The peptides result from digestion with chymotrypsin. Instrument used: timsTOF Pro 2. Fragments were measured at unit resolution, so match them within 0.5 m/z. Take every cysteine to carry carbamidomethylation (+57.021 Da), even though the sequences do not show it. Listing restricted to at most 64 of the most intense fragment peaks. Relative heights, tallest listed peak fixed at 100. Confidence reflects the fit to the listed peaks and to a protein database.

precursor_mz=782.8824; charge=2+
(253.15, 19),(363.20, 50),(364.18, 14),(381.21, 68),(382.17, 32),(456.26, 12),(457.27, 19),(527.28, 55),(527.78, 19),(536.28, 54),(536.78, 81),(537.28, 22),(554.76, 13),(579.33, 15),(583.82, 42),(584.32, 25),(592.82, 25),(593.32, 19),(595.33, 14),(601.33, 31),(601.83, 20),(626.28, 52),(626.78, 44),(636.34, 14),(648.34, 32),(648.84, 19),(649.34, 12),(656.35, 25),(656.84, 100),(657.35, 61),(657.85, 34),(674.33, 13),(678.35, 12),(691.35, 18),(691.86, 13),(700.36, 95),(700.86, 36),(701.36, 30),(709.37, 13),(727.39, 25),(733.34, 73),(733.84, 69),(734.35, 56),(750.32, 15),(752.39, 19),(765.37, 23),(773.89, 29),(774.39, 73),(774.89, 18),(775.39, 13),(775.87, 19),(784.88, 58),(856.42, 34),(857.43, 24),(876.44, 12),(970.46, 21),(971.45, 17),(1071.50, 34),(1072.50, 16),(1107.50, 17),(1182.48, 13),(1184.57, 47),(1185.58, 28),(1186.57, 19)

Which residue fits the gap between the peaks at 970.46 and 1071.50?
With a residue mass of 101.05, threonine (T) matches the gap of 101.04.

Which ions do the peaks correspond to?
{"253.15": "y(2) +SF", "381.21": "y(3) +Q", "595.33": "y(5) +TL", "709.37": "y(6) +N", "527.28": "b(4)", "656.35": "b(5) +E", "727.39": "b(6) +A", "856.42": "b(7) +E", "970.46": "b(8) +N", "1071.50": "b(9) +T", "536.28": "b(9)++", "1184.57": "b(10) +L", "592.82": "b(10)++", "656.84": "b(11)++ +Q", "700.36": "b(12)++ +S", "691.35": "y(6)-H2O", "773.89": "parent-H2O++", "1072.50": "b(9) isotope", "1185.58": "b(10) isotope"}

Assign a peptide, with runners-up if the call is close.
LQREEAENTLQSF 99%